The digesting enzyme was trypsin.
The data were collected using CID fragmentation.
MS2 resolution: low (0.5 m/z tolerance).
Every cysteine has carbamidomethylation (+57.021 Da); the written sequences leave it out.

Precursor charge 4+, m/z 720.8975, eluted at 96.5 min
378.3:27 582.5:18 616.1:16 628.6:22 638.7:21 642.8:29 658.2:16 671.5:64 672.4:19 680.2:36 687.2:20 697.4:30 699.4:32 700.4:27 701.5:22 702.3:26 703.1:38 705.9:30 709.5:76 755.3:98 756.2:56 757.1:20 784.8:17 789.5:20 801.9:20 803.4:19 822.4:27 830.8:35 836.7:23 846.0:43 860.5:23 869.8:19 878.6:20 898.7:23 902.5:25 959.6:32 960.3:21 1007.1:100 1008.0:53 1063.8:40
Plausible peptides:
1. STSVVEQGGIQTVDQLIKELPELLQR 0.60
Measured neutral mass: 2879.561 Da
What each peak is: 378.3 y6 2+, 658.2 y5, 755.3 y6, 756.2 y6 isotope, 803.4 y21 3+, 878.6 b17 2+, 1007.1 b19 2+, 1063.8 b20 2+